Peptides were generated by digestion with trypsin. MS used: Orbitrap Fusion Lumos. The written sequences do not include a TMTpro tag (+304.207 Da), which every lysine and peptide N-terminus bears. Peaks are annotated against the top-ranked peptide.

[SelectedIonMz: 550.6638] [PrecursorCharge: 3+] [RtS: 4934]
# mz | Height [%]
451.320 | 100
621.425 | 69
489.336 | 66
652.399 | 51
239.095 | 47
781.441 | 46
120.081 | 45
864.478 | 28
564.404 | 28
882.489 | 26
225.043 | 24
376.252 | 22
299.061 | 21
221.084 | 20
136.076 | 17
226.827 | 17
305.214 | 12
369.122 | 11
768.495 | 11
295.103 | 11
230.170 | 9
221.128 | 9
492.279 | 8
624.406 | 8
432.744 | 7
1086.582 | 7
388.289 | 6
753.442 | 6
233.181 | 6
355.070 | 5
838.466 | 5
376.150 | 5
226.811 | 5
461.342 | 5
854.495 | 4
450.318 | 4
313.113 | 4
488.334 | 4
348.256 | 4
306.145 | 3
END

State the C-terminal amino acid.
K, lysine.

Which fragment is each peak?
F immonium at 120.08, Y immonium at 136.08, cleaved tag at 305.21, internal TFG at 306.15, a1 at 348.26, b1 at 376.25, y1 at 451.32, a2 at 461.34, b2 at 489.34, y2 at 564.40, y3 at 621.43, a3 at 624.41, b3 at 652.40, a4 at 753.44, y4 at 768.50, b4 at 781.44, a5 at 854.50, b5-H2O at 864.48, b5 at 882.49, b7 at 1086.58

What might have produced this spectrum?
ALYETFGLK - 99%

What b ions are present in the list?
b1, b2, b3, b4, b5 and b7.

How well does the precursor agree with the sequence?
With a calculated m/z of 550.6635, the error comes to +0.6 ppm.

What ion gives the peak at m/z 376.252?
The identity of the m/z 376.252 peak is b1: the first residue (A), charge 1+.

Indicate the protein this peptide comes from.
Diadenylate cyclase (dacA, A0A150WE78), residues 251 to 259.